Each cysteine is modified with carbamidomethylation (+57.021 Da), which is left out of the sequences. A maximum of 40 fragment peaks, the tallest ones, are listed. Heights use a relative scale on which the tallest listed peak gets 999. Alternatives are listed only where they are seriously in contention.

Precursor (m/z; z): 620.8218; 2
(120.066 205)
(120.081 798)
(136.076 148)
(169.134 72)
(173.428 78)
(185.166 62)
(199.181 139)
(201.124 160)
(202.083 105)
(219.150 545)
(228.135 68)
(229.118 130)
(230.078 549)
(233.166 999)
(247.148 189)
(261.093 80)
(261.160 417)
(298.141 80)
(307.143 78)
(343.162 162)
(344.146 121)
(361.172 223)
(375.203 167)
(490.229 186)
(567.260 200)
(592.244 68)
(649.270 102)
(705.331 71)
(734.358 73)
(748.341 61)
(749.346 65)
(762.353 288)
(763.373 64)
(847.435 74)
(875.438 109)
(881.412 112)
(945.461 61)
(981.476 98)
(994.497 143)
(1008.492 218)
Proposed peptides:
#1 FVIGGPHGDAGLT (0.80)
Neutral mass: 1239.629 Da
Labelled peaks:
- y1, 120.066
- imm. F, 120.081
- a2, 219.150
- int IGG, 228.135
- y10, 881.412
- y11, 994.497
- b11, 1008.492

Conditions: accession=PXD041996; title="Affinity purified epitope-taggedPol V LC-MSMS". The sample under study is from Arabidopsis thaliana. Sample conditions: strain: T87 cell line; material: cultured cells; genotype: stably expressing 3xFLAG-10xHis-NRPE1 and GFP; extract: anti-FLAG affinity purified Pol V complex; medium: JPL3 medium. Proteins were proteolysed with trypsin. Mass spectrometer: Q Exactive. Fragmentation method: HCD.